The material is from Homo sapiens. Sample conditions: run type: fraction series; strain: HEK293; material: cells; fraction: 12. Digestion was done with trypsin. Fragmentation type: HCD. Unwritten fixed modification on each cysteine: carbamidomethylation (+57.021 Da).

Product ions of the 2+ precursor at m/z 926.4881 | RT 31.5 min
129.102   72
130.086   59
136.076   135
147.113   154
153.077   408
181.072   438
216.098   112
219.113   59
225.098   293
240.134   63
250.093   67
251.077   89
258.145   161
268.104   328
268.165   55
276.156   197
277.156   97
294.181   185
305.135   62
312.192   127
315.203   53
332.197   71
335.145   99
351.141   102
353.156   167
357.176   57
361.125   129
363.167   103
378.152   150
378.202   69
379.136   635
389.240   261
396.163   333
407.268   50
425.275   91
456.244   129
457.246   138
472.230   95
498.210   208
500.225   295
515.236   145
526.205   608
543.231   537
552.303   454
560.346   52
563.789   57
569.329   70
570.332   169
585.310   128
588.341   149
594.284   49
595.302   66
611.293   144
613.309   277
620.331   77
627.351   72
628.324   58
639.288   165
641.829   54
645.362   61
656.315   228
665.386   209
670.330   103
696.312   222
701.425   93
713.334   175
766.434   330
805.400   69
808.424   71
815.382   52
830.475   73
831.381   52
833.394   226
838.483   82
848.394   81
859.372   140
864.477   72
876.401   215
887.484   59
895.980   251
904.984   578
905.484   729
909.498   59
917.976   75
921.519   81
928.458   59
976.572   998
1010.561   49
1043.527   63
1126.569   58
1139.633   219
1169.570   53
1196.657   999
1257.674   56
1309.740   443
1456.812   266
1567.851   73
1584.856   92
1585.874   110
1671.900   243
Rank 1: (+43.01)-HSQFIGYPITLYLEK, 0.70; alternatively (+43.01)-HSQFLGYPITLYLEK, 0.25
Neutral mass: 1850.962 Da
Assigned peaks under the best match:
y1-H2O 129.102
y1-NH3 130.086
Y immonium 136.076
y1 147.113
a1 153.077
b1 181.072
int SQ 216.098
b2-H2O 250.093
y2-H2O 258.145
b2 268.104
y2 276.156
int LY 277.156
int PIT-H2O 294.181
int PIT 312.192
int SQF 363.167
b3-H2O 378.152
int TLY 378.202
b3-NH3 379.136
y3 389.240
b3 396.163
int PITL 425.275
a4 515.236
b4-NH3 526.205
b4 543.231
y4 552.303
int PITLY 588.341
a5 628.324
b5-NH3 639.288
b11-H2O++ 641.829
b5 656.315
y5 665.386
b6-NH3 696.312
int PITLYL 701.425
b6 713.334
y6 766.434
b7-NH3 859.372
b7 876.401
precursor-NH3++ 917.976
y8 976.572
y9 1139.633
b10-H2O 1169.570
y10 1196.657
y11 1309.740
y12 1456.812
y13-NH3 1567.851
y13 1584.856
y14 1671.900